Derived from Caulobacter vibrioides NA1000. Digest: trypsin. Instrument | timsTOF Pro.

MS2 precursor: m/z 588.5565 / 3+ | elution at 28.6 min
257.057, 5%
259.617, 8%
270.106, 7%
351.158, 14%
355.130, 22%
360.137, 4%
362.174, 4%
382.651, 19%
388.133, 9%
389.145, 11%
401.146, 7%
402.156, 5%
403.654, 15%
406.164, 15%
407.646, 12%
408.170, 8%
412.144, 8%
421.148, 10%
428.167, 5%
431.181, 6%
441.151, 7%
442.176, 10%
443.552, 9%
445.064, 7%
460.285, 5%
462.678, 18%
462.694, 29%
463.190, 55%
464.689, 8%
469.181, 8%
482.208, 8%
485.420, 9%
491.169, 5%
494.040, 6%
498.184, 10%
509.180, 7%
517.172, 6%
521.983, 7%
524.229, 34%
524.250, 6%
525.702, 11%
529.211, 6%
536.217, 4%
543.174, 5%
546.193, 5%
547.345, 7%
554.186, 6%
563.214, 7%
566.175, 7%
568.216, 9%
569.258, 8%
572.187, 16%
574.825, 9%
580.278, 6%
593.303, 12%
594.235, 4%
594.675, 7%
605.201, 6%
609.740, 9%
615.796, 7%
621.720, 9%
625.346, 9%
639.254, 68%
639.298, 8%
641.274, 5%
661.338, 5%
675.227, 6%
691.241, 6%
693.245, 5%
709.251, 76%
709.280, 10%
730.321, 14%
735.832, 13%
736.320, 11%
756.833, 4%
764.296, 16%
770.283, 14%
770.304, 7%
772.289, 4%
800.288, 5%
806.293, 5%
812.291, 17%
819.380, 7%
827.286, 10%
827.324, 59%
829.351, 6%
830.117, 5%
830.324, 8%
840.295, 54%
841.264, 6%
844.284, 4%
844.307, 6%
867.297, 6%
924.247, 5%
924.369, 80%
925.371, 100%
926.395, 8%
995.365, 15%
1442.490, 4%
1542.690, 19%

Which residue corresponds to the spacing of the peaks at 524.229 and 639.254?
The gap is 115.025, which matches aspartate (D), residue mass 115.027.

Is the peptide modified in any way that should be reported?
No.

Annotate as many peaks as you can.
924.369: y8
709.251: b6
639.254: y5
827.324: y7
463.190: b4
840.295: b7
524.229: y4
462.694: y8++
355.130: b6++
406.164: b3
469.181: b8++
770.304: y6
563.214: b10++
401.146: internal DMPG
691.241: b6-H2O
594.235: b5

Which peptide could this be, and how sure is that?
MHHGMDMPGMDMSMR 0.99

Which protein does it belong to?
Multicopper oxidase PcoA (CCNA_01015, A0A0H3C598), residues 367 to 381.

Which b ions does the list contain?
b3, b4, b5, b6, b7, b8 and b10.